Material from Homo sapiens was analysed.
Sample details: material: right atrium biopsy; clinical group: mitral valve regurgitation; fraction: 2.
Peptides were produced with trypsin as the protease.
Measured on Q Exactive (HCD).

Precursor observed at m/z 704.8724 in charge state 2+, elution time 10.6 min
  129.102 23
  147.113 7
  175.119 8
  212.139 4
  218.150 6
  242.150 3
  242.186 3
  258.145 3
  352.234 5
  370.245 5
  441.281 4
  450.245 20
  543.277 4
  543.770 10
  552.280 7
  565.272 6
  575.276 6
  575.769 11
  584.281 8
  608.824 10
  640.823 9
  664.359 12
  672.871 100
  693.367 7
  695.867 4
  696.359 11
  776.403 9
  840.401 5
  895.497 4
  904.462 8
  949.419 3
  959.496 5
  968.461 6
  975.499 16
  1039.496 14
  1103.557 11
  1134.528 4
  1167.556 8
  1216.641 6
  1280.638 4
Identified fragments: y1 +R 175.119, y3 +FQ 450.245, y4 +D 565.272, y5 +K 693.367, y6 +M(ox) 840.401, y7 +Q 968.461, y8 +A 1039.496, y9 +Q 1167.556, y9^2+ 584.281, y10 +L 1280.638, y10^2+ 640.823, b2 +KL 242.186, b3 +Q 370.245, b4 +A 441.281, b8 959.496, y6-64 776.403, y7-64 904.462, y8-64 975.499, y9-64 1103.557, y9-64^2+ 552.280, y9-18^2+ 575.276, y9-17^2+ 575.769, y10-64 1216.641, y10-64^2+ 608.824, b3-18 352.234, b8-64 895.497, prec-64^2+ 672.871, prec-18^2+ 695.867, prec-17^2+ 696.359
Top hit: KLQAQM(ox)KDFQR
Confidence in the match: high
Molecular formula: C60H101N19O18S | Precursor error: +0.7 ppm | Matched intensity: 80% | Bonds covered: 9 of 10 | Order not fixed by the main ion series: F9-Q10